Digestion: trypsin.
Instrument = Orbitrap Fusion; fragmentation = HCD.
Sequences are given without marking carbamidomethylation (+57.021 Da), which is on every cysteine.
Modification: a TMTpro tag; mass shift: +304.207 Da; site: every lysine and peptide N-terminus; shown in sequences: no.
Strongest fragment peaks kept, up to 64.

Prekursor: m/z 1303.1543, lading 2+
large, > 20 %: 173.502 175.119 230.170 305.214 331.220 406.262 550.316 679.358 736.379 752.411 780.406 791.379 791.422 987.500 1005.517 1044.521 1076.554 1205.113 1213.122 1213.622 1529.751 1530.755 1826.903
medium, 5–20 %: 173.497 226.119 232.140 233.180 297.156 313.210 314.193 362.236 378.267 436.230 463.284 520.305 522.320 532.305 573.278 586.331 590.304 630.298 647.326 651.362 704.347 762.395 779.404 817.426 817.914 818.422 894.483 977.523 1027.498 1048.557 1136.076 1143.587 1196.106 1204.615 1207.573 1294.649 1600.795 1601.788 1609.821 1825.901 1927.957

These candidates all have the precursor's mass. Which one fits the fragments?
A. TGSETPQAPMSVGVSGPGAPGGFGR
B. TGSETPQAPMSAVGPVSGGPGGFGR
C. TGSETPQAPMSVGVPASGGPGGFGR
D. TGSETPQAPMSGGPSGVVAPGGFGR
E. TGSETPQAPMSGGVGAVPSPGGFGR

B - TGSETPQAPMSAVGPVSGGPGGFGR.

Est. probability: 0.99
Labelled peaks: 175.119 (y1), 226.119 (int PQ), 232.140 (y2), 297.156 (int PQA), 305.214 (whole tag), 378.267 (a1), 406.262 (b1), 436.230 (y4), 463.284 (b2), 522.320 (a3), 532.305 (b3-H2O), 550.316 (b3), 573.278 (y6-NH3), 590.304 (y6), 630.298 (y7-NH3), 647.326 (y7), 651.362 (a4), 679.358 (b4), 704.347 (y8), 752.411 (a5), 762.395 (b5-H2O), 780.406 (b5), 791.379 (y9), 977.523 (a7), 987.500 (y11), 1005.517 (b7), 1027.498 (y12-NH3), 1044.521 (y12), 1048.557 (a8), 1076.554 (b8), 1143.587 (y13), 1294.649 (p-NH3^2+), 1529.751 (y17), 1600.795 (y18), 1601.788 (b14-NH3), 1825.901 (y20), 1826.903 (y20 isotope)